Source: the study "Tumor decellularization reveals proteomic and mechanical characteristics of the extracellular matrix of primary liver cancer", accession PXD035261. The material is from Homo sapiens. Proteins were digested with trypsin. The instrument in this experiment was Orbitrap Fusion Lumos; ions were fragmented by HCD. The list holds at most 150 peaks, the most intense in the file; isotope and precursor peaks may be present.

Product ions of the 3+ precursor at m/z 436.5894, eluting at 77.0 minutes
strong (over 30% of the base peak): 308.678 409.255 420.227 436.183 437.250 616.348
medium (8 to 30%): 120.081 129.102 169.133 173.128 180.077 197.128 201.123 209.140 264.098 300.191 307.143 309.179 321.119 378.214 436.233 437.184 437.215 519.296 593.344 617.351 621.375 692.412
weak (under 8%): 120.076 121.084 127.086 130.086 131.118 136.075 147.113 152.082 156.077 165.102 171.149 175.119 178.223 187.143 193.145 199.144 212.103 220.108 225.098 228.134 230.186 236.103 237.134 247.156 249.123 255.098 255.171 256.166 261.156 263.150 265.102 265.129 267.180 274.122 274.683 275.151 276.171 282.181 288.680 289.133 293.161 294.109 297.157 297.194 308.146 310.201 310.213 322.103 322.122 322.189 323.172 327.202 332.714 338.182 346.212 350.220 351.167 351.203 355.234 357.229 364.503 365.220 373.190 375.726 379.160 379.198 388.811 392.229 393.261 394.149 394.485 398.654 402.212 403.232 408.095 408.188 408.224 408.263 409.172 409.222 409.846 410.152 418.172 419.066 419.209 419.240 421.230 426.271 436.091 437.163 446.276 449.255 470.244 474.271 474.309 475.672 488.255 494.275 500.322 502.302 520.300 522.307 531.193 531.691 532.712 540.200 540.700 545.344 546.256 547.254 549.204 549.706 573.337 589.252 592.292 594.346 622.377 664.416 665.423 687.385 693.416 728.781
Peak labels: 308.678 -> y5++, 616.348 -> y5, 420.227 -> y3, 307.143 -> y2, 120.081 -> Imm-F, 519.296 -> y4, 309.179 -> y5++ M+1, 692.412 -> b6, 617.351 -> y5 M+1, 621.375 -> b5, 129.102 -> y1-H2O, 693.416 -> b6 M+1, 474.309 -> b4, 147.113 -> y1, 470.244 -> internal-PVIC[Carbamidomethyl], 421.230 -> y3 M+1, 520.300 -> y4 M+1, 276.171 -> b2, 308.146 -> y2 M+1, 409.222 -> y7-NH3++, 664.416 -> a6, 130.086 -> y1-NH3, 289.133 -> y2-H2O, 346.212 -> internal-VVF, 687.385 -> y6, 622.377 -> b5 M+1, 121.084 -> Imm-F M+1, 357.229 -> b3-H2O, 665.423 -> a6 M+1, 310.213 -> internal-PVI, 373.190 -> internal-VIC[Carbamidomethyl]
Candidates:
1) FKVVFAPVIC[Carbamidomethyl]K, probability 0.99
Mass error: -0.6 ppm; Neutral mass: 1306.746 Da; Stretches of unproven order: F1-K2